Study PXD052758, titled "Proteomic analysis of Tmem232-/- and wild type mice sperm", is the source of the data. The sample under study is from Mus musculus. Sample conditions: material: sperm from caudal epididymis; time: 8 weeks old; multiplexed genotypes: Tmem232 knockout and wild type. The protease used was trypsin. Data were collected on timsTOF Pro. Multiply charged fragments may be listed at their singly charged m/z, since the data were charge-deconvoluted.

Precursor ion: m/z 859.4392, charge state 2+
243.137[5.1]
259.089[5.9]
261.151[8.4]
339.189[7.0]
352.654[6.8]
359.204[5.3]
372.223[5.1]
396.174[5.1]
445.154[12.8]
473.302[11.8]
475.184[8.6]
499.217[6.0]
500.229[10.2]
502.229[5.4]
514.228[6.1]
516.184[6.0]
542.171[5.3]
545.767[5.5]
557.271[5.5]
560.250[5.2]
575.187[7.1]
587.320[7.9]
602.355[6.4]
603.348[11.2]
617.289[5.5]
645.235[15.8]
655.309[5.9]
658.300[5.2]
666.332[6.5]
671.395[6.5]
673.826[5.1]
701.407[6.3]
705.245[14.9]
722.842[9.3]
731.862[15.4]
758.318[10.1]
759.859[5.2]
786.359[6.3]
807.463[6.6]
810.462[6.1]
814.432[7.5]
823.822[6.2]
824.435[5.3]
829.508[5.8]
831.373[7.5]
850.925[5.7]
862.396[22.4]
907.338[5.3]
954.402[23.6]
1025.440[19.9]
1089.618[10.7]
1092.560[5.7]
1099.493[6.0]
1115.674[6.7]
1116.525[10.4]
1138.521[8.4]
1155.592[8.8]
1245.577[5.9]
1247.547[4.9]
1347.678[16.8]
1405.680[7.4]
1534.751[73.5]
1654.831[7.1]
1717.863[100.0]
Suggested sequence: AIADEEEMKVEVINK
Chance of being right: 99%
Mods: none
Elemental formula: C73H124N18O27S
Monoisotopic mass: 1716.8604 Da
Mass error: +2.0 ppm
Matched intensity: 37%
Backbone bonds with an ion: 10 of 14
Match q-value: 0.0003
Species: Mus musculus
Neutral mass: 1716.864 Da
What each peak is: 261.151 y2, 445.154 ADEE internal, 473.302 y4, 500.229 b5, 602.355 y5, 701.407 y6, 722.842 y12-H2O(2+), 731.862 y12(2+), 758.318 b7, 829.508 y7, 850.925 p-NH3(2+), 1089.618 y9, 1099.493 b10-NH3, 1116.525 b10, 1245.577 b11, 1347.678 y11, 1717.863 p